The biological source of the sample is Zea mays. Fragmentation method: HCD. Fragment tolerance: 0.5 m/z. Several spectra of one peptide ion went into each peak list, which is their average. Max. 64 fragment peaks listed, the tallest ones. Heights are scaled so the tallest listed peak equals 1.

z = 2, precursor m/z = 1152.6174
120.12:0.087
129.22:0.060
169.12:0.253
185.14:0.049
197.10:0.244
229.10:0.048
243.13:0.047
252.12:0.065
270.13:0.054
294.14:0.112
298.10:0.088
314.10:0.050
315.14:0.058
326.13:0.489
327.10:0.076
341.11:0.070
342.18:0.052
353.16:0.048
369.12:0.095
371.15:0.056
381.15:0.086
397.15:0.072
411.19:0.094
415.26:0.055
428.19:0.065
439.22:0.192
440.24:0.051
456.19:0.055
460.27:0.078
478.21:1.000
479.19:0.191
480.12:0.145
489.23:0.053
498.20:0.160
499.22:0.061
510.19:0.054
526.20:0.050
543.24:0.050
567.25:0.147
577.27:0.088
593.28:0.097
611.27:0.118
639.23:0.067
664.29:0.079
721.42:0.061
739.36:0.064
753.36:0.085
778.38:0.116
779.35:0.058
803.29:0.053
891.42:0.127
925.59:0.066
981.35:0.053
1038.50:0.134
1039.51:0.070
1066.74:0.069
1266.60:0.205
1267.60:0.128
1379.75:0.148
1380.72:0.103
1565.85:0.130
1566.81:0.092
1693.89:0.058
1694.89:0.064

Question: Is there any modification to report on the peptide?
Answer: No reportable modification.

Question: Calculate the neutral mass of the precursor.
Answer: M = (m/z − 1.00728) × 2 = 2303.220 Da.

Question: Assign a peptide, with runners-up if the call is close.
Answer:
1) ATPVEIQWIDLFLNSVPSFK (secure)

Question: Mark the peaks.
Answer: y4 = 478.21, y11 or b11 = 1266.60, y4 isotope = 479.19, b5 = 498.20, y12 = 1379.75, y10-H2O++ = 567.25, y9 or b9 = 1038.50, y13 = 1565.85, y8 = 891.42, b6 = 611.27, y7 = 778.38, y2 = 294.14, y12 isotope = 1380.72, b6-H2O = 593.28, b4 = 369.12, y13 isotope = 1566.81, y5 = 577.27, imm. F = 120.12, y3 = 381.15, y6 = 664.29, y4-H2O = 460.27, a4 = 341.11, y18++ = 1066.74, b8 = 925.59, b3-H2O = 252.12, b7 = 739.36, y14 isotope = 1694.89, b5 isotope = 499.22, b7-H2O = 721.42, y7 isotope = 779.35, y14 = 1693.89, b3 = 270.13